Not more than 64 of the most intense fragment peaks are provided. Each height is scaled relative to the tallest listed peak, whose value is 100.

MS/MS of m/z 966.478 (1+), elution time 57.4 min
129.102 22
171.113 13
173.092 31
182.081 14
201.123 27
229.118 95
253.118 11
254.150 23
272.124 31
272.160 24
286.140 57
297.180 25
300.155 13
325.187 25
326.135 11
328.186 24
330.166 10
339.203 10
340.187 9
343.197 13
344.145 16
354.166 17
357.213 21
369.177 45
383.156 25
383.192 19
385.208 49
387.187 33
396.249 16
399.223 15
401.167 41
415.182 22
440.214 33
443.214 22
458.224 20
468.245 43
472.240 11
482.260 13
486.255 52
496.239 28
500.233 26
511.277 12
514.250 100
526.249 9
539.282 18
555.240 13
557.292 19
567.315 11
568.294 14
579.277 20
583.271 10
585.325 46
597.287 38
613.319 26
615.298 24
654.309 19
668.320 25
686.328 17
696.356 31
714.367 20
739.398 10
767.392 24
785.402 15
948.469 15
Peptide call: EVDGLTAYV
Probability: 0.60
Not ruled out: VEVDGLTAY 0.30
Identified fragments, assuming the first: b5 = 514.25, b2 = 229.12, internal-DGL = 286.14, a5 = 486.26, internal-VDGL = 385.21, b4 = 401.17, b6-H2O = 597.29, internal-DGLT = 387.19, internal-VDG = 272.12, b5-H2O = 496.24, a2 = 201.12, b7-H2O = 668.32, b4-H2O = 383.16, internal-GLT = 272.16, b6 = 615.30, internal-GLT-H2O = 254.15, b7 = 686.33, b3 = 344.15, p-H2O = 948.47, internal-GLTA = 343.20

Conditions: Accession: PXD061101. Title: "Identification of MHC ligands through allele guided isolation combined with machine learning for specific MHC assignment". The biological material was derived from Homo sapiens. Keep in mind that nobody digested this sample with a protease before measuring it. Peptides were fragmented with HCD and the spectra were recorded on Q Exactive.